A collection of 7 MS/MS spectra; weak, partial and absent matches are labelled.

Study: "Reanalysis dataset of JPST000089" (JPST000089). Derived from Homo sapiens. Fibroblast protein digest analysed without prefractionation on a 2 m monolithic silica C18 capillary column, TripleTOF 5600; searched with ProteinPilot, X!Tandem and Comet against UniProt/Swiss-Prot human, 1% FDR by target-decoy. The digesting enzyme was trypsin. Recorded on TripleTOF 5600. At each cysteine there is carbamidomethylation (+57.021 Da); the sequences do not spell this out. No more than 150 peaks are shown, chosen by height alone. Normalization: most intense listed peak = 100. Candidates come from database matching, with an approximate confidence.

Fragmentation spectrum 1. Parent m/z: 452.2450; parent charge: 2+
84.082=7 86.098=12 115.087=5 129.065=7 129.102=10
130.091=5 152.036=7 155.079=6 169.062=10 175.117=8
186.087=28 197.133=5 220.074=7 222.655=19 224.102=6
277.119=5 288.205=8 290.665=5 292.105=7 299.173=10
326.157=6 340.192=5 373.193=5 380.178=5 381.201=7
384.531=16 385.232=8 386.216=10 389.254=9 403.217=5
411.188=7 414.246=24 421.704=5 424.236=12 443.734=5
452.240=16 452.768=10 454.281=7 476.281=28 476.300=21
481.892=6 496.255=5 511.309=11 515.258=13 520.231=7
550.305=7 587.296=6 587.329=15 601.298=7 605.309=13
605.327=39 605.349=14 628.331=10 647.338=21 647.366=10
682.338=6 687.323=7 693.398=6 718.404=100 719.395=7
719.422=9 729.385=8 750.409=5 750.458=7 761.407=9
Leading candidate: GQLESTLR
How sure: 0.99
Error: -7.4 ppm; Explained intensity: 37%; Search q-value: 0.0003; Protein's organism: Homo sapiens
Assigned peaks: {"86.098": "imm. L/I", "169.062": "b2-NH3", "175.117": "y1", "186.087": "b2", "288.205": "y2", "299.173": "b3", "389.254": "y3", "411.188": "b4-NH3", "443.734": "precursor-NH3 2+", "476.281": "y4", "605.327": "y5", "718.404": "y6", "729.385": "b7"}

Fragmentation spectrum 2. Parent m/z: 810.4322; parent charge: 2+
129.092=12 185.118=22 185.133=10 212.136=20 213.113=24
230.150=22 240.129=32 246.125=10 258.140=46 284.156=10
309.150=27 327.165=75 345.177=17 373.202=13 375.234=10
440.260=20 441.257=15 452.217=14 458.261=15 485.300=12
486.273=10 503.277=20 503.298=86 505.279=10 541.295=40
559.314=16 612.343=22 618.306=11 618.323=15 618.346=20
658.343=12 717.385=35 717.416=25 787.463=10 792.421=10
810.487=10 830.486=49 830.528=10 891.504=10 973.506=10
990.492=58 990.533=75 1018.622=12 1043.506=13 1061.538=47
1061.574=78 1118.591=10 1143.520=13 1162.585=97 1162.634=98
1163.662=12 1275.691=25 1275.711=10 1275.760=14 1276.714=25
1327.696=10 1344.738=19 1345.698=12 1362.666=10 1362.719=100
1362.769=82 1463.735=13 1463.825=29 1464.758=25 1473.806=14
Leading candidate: TGVSITTLTRNDWR
How sure: 0.90
Error: +4.4 ppm; Explained intensity: 29%; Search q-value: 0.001; Protein's organism: Homo sapiens
Assigned peaks: {"230.150": "a3", "258.140": "b3", "327.165": "b4-H2O", "345.177": "b4", "458.261": "b5", "541.295": "b6-H2O", "559.314": "b6", "1061.538": "y8", "1162.585": "y9", "1275.691": "y10", "1345.698": "y11-NH3", "1362.719": "y11"}

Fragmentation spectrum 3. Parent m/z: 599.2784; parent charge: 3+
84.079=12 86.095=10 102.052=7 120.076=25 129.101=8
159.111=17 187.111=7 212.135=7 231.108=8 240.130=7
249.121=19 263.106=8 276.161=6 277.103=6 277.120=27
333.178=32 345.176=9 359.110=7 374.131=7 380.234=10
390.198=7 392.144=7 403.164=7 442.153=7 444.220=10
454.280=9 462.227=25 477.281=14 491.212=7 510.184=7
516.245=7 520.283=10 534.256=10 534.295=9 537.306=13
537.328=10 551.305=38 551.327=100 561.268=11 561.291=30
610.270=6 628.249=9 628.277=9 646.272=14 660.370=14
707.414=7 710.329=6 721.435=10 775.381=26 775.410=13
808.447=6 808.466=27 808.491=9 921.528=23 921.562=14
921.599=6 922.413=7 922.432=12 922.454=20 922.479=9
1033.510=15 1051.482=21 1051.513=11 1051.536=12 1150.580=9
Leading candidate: SVGDGETVEFDVVEGEK
How sure: 0.99
Error: -1.4 ppm; Explained intensity: 29%; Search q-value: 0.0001
Assigned peaks: {"159.111": "a2", "187.111": "b2", "276.161": "y2", "333.178": "y3", "392.144": "internal EFD", "444.220": "y4-H2O", "462.227": "y4", "491.212": "internal VEFD", "561.291": "y5", "628.249": "b7-H2O", "646.272": "b7", "660.370": "y6", "710.329": "y13-H2O 2+", "775.381": "y7", "922.454": "y8", "1051.482": "y9", "1150.580": "y10"}

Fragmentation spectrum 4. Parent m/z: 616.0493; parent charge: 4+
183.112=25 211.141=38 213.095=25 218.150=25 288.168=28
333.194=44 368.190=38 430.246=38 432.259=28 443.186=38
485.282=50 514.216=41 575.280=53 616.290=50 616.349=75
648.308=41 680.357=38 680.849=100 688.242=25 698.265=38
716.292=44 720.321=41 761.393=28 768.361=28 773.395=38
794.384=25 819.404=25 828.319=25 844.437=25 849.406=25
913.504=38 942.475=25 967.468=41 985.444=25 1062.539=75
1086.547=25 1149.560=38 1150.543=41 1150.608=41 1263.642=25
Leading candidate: APSEEDSLSSVPISPYKDEPWK
How sure: 0.90
Error: -0.6 ppm; Explained intensity: 27%; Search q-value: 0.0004; Protein's organism: Homo sapiens
Assigned peaks: {"333.194": "y2", "430.246": "y3", "514.216": "b5", "575.280": "y9 2+", "680.357": "y11 2+", "698.265": "b7-H2O", "773.395": "y13 2+", "1062.539": "y8", "1149.560": "y9"}

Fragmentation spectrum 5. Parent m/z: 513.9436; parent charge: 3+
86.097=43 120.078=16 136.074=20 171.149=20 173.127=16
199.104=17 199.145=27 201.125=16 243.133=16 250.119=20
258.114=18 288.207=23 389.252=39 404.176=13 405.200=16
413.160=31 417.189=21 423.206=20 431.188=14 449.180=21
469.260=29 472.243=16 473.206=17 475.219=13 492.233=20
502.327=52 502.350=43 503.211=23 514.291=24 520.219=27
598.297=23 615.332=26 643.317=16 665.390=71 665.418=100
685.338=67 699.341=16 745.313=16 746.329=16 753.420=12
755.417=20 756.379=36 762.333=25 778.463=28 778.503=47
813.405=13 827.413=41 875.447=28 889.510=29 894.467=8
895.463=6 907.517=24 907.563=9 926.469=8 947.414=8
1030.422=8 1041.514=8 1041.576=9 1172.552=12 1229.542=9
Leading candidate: NYGNALEIYLTLR
How sure: 0.99
Error: -0.2 ppm; Explained intensity: 29%; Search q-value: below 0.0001; Protein's organism: Homo sapiens
Assigned peaks: {"86.097": "imm. L/I", "136.074": "imm. Y", "250.119": "a2", "288.207": "y2", "389.252": "y3", "449.180": "b4", "502.327": "y4", "520.219": "b5", "665.390": "y5", "745.313": "b7-NH3", "762.333": "b7", "889.510": "y7-H2O", "907.517": "y7"}

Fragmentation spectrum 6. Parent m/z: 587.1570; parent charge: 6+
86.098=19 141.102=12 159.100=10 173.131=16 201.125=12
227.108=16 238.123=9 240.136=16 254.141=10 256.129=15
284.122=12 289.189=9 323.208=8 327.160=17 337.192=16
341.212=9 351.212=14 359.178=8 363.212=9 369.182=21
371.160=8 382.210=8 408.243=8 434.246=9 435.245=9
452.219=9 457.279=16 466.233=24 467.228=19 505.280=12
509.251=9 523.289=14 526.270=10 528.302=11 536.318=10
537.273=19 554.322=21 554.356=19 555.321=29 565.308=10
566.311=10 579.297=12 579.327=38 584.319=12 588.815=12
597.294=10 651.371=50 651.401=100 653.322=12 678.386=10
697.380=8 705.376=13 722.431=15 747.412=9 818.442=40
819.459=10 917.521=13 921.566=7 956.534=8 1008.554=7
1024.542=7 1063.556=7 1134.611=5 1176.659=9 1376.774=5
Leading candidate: LPPGVDPAAVTSALSPEGVLSIQAAPASAQAPPPAAAK
How sure: 0.90
Error: +4.4 ppm; Explained intensity: 44%; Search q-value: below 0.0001; Protein's organism: Homo sapiens
Assigned peaks: {"86.098": "imm. L/I", "201.125": "y2-NH3", "240.136": "internal PAA", "256.129": "internal PAS", "289.189": "y3", "337.192": "internal PPAA", "369.182": "internal PGVD", "371.160": "internal SPEG", "434.246": "internal PPPAA", "457.279": "y5", "466.233": "internal PPGVD", "505.280": "internal PPPAAA", "537.273": "internal PGVDPA", "554.322": "y6", "579.327": "b6", "584.319": "precursor-NH3 6+", "588.815": "y13 2+", "651.371": "y7", "722.431": "y8", "747.412": "b8", "818.442": "b9", "917.521": "b10", "1008.554": "y11", "1176.659": "y13", "1376.774": "b15"}

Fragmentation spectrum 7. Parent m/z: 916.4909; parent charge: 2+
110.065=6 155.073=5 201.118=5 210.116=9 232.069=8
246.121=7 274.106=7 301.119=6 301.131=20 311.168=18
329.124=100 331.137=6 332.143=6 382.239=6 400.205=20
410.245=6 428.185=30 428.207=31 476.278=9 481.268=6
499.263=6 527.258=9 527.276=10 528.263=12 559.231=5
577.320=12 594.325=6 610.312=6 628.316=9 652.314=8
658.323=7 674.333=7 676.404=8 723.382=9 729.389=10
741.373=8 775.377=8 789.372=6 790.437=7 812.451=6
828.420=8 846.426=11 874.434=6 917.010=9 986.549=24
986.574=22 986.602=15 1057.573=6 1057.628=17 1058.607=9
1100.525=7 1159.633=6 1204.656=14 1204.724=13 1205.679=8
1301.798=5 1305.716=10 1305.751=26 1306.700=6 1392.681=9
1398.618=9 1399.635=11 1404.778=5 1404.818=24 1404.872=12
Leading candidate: DNLREAFRIAEQELK
How sure: 0.60
Lower-ranked matches: something else [0.40]
Assigned peaks: {"499.263": "b4", "594.325": "y10-NH3 2+", "610.312": "b5-H2O", "628.316": "b5", "812.451": "y7-H2O", "828.420": "b7-H2O", "846.426": "b7", "986.574": "y8", "1204.656": "y10"}